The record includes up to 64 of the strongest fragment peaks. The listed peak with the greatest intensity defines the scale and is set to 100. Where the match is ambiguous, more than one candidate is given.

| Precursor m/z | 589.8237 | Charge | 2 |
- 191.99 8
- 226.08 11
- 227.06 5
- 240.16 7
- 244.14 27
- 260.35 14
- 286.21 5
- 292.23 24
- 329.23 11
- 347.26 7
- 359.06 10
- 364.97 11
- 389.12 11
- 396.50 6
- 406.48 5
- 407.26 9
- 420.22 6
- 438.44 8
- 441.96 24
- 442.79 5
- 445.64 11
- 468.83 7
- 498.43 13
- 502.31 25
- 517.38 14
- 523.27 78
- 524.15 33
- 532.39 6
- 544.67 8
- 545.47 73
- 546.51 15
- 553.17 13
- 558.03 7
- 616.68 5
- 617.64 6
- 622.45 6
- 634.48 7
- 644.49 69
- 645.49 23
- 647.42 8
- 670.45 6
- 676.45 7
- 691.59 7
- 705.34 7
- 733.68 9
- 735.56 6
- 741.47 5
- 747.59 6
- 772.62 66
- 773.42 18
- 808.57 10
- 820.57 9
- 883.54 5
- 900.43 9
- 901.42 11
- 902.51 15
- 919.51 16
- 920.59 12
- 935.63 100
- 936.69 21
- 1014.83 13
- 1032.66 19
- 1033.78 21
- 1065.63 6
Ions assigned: 260.35 y2, 545.47 y5, 644.49 y6, 772.62 y7, 935.63 y8, 532.39 y9^2, 244.14 b2, 407.26 b3, 634.48 b5, 820.57 b7, 919.51 b8, 1032.66 b9, 517.38 b4-18, 902.51 b8-17, 546.51 y5 M+1, 645.49 y6 M+1, 936.69 y8 M+1
Best hit: DQYKVGEVLK, high, 99%
Calculated mass: 1177.6343 Da | Error: -1.2 ppm | Intensity explained: 48% | Backbone bonds with an ion: 8 of 9 | Protein: Complement factor H (CFH, P08603) | Protein positions: 585-594 | Taxon: Homo sapiens | Stretches of unproven order: G6-E7

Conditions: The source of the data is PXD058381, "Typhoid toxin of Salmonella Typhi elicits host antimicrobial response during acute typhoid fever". The sample was sourced from Homo sapiens. Recorded for this sample: material: blood plasma, immunodepleted of 14 abundant proteins. The digestion used trypsin. Peptides were fragmented with CID and the spectra were recorded on LTQ Orbitrap Elite. Fragment m/z values are accurate only to about 0.5.